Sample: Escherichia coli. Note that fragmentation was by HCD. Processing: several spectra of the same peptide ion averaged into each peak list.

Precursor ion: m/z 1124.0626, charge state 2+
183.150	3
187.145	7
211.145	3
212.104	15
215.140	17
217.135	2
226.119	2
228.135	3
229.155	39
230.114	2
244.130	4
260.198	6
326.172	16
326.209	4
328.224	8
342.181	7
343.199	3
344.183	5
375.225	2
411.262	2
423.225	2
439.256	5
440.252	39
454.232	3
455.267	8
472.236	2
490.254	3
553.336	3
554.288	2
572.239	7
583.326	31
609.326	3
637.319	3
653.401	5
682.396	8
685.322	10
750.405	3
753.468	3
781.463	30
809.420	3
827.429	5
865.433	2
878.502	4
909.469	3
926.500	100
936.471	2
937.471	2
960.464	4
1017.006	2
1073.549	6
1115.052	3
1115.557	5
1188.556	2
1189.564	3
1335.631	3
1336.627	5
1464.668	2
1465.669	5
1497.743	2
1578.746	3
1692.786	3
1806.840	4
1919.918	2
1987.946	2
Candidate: TLILNN(deam)LEFDHADIFDDLK
Reliability: likely
Next best: TLILN(deam)NLEFDHADIFDDLK (unlikely)
The fragments leave the site open.
Organism: Escherichia coli
Peak labels, taking the likeliest candidate: 260.198 = y2, 375.225 = y3, 490.254 = y4, 637.319 = y5, 750.405 = y6, 865.433 = y7, 936.471 = y8, 1073.549 = y9, 1188.556 = y10, 1335.631 = y11, 1464.668 = y12, 1692.786 = y14, 1806.840 = y15, 1919.918 = y16, 960.464 = y16^2, 1017.006 = y17^2, 215.140 = b2, 328.224 = b3, 1497.743 = b13, 1987.946 = b17, 472.236 = y4-H2O, 187.145 = a2, 1115.052 = precursor-H2O^2, 1115.557 = precursor-NH3^2, 937.471 = y8 13C, 1189.564 = y10 13C